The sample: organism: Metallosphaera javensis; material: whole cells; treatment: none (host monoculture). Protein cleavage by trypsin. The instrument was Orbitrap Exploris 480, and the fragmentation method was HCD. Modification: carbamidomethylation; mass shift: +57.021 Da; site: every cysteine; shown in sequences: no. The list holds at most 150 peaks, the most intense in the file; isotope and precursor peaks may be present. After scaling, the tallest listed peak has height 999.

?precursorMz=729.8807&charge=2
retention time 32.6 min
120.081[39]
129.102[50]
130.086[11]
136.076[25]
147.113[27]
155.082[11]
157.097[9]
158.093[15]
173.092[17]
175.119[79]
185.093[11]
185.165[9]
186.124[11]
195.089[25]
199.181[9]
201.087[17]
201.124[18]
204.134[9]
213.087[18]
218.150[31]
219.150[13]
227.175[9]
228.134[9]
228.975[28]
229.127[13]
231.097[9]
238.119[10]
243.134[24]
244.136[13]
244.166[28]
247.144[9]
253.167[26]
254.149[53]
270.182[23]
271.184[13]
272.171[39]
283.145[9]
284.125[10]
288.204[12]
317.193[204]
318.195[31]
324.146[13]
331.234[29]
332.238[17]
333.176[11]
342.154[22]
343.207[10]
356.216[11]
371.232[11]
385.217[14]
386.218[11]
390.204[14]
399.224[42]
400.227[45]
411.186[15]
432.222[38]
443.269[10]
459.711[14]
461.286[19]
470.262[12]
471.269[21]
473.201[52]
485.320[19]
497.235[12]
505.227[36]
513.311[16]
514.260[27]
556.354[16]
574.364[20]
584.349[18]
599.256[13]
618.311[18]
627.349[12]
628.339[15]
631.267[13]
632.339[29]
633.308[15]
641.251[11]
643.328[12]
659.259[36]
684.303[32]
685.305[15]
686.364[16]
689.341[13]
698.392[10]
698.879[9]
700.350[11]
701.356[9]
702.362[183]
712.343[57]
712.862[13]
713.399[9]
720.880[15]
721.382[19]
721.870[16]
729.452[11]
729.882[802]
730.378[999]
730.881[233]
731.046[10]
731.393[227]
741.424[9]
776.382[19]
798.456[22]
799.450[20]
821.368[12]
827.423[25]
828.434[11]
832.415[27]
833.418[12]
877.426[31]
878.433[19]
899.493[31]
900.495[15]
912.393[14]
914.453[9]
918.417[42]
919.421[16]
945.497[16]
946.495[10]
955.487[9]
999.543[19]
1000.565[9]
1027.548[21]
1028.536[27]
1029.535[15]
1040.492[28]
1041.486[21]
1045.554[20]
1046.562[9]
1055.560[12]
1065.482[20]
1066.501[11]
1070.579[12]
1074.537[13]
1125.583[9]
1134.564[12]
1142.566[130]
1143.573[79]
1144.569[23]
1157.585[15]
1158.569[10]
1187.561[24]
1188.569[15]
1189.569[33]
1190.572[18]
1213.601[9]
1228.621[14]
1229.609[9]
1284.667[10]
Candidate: LRDEIAESLN(+0.98)AAR
Est. probability: 0.99
Molecular formula: C60H103N19O23; Backbone bonds with an ion: 11 of 12; Neutral mass: 1457.747 Da; Order not fixed by the main ion series: L1-R2
Annotated peaks: 175.119 is y1+, 317.193 is y3+, 432.222 is y4+, 632.339 is y6+, 832.415 is y8+, 945.497 is y9+, 1074.537 is y10+, 1189.569 is y11+, 385.217 is b3+, 514.260 is b4+, 627.349 is b5+, 698.392 is b6+, 827.423 is b7+, 914.453 is b8+, 1027.548 is b9+, 1142.566 is b10+, 1213.601 is b11+, 1284.667 is b12+, 158.093 is y1-NH3+, 229.127 is y2-NH3+, 253.167 is b2-NH3+, 497.235 is b4-NH3+, 999.543 is a9+, 720.880 is p-H2O++, 721.382 is p-NH3++, 729.882 is p++, 318.195 is y3+ iso1, 730.378 is p++ iso1, 730.881 is p++ iso2, 833.418 is y8+ iso1, 946.495 is y9+ iso1, 1143.573 is b10+ iso1, 1144.569 is b10+ iso2, 1190.572 is y11+ iso1